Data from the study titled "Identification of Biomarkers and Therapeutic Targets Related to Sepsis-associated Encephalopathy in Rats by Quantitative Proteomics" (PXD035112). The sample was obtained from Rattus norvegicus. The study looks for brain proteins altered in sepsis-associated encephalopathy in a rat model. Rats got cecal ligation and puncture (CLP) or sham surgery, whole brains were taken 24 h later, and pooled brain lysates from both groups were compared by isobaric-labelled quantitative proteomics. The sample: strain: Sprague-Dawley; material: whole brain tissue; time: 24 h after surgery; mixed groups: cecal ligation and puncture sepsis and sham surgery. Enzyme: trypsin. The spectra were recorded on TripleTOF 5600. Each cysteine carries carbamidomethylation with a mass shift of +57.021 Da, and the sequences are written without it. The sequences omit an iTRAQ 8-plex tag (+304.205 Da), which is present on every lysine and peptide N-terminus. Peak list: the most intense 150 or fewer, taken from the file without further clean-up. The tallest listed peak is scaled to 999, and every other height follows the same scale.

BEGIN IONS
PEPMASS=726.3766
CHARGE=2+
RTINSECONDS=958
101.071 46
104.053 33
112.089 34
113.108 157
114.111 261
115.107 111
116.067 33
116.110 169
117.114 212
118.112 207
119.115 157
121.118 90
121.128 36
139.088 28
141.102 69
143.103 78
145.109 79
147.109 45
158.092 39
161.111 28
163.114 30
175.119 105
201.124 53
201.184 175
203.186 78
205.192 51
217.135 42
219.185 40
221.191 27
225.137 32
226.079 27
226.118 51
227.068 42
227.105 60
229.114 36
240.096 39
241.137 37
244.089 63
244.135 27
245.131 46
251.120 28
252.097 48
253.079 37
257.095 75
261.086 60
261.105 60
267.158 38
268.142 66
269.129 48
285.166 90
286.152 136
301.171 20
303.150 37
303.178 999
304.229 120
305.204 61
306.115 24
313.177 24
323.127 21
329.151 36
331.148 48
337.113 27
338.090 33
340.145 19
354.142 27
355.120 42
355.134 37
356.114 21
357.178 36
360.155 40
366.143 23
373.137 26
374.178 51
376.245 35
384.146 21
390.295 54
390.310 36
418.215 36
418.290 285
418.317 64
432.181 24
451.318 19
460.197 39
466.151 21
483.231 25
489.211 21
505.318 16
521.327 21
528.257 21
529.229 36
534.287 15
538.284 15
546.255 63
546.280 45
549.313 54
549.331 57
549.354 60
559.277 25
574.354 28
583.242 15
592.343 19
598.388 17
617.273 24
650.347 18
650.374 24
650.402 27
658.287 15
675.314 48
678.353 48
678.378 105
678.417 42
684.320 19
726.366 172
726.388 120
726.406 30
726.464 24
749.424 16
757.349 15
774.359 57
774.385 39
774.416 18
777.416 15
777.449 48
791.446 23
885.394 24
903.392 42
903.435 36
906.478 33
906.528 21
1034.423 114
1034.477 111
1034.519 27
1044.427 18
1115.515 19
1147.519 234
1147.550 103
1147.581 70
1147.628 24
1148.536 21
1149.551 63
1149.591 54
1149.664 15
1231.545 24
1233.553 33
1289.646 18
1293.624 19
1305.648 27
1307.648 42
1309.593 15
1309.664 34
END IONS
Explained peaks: 101.071 -> imm(Q); 104.053 -> imm(M); 113.108 -> reporter ion; 114.111 -> reporter ion; 115.107 -> reporter ion; 116.110 -> reporter ion; 117.114 -> reporter ion; 118.112 -> reporter ion; 119.115 -> reporter ion; 121.118 -> reporter ion; 158.092 -> y1-NH3; 175.119 -> y1; 285.166 -> y2-H2O; 286.152 -> y2-NH3; 303.178 -> y2; 329.151 -> y5-H2O(2+); 357.178 -> internal VEQ; 373.137 -> internal EQD; 390.295 -> a1; 418.290 -> b1; 528.257 -> y4-H2O; 529.229 -> y4-NH3; 546.255 -> y4; 549.331 -> b2; 650.374 -> a3; 658.287 -> y5-NH3; 675.314 -> y5; 678.378 -> b3; 757.349 -> y6-NH3; 774.385 -> y6; 777.449 -> b4; 885.394 -> y7-H2O; 906.478 -> b5; 1034.477 -> y8; 1149.591 -> b7
First choice: LMEVEQDQR
Est. probability: 99%
Modified residues: only the fixed ones; Mass error: -0.4 ppm; Bond coverage: 7 of 8; From protein: CaM kinase-like vesicle-associated protein (Camkv, Q63092); Organism: Rattus norvegicus; Observed mass: 1450.739 Da